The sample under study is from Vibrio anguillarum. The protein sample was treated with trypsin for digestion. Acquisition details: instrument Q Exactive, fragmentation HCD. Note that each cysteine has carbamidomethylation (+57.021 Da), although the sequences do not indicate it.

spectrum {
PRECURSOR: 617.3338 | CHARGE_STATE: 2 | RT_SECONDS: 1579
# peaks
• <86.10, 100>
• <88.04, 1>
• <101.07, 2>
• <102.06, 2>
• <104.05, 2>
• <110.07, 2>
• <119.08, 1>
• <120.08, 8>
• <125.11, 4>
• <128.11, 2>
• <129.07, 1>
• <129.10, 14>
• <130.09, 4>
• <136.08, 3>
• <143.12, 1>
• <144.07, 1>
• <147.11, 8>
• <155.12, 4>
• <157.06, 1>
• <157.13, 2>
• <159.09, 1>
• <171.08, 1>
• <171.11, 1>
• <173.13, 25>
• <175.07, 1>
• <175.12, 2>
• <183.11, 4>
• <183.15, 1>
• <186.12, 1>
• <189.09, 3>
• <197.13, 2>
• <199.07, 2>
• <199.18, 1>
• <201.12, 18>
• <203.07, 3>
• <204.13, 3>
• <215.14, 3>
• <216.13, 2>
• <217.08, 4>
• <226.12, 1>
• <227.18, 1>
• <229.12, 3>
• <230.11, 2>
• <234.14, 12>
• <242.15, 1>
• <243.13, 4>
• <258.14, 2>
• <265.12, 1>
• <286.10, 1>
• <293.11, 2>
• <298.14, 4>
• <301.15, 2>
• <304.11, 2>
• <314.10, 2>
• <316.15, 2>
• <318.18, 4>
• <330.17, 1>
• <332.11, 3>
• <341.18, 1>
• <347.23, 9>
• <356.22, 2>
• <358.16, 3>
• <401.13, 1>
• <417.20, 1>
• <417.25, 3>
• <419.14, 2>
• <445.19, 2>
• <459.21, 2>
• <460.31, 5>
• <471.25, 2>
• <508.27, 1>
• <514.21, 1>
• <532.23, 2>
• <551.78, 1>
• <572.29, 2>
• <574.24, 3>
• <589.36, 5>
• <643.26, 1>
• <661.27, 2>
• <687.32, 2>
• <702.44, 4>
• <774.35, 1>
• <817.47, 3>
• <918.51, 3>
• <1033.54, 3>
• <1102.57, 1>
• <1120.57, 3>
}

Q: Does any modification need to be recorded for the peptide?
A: Nope.

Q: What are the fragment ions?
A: 147.11 y1 +K, 234.14 y2 +S, 347.23 y3 +L, 460.31 y4 +I, 589.36 y5 +E, 702.44 y6 +I, 817.47 y7 +D, 918.51 y8 +T, 1033.54 y9 +D, 1120.57 y10 +S, 201.12 b2 +LS, 316.15 b3 +D, 417.20 b4 +T, 532.23 b5 +D, 774.35 b7 +IE, 129.10 y1-H2O, 130.09 y1-NH3, 216.13 y2-H2O, 508.27 y9-H2O++, 1102.57 y10-H2O, 551.78 y10-H2O++, 183.11 b2-H2O, 298.14 b3-H2O, 514.21 b5-H2O, 173.13 a2, 175.07 int(SD-CO), 189.09 int(DT-CO), 199.07 int(DT-H2O), 199.18 int(IL-CO), 203.07 int(SD), 215.14 int(IE-CO), 217.08 int(DT), 227.18 int(IL), 229.12 int(DI), 243.13 int(IE), 286.10 int(SDT-H2O), 304.11 int(SDT), 314.10 int(DTD-H2O), 330.17 int(TDI), 332.11 int(DTD), 356.22 int(IEI), 358.16 int(DIE), 419.14 int(SDTD), 445.19 int(DTDI), 459.21 int(TDIE), 471.25 int(DIEI), 86.10 L/I immonium, 88.04 D immonium, 102.06 E immonium

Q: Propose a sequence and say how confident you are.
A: LSDTDIEILSK, probability 99%

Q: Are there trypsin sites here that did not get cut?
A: No.

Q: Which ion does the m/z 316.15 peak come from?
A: m/z 316.15 corresponds to b3, i.e. the first 3 residues (LSD), charge 1+.

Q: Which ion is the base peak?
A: Ion L/I immonium is the peak at m/z 86.10: the immonium ion of leucine or isoleucine.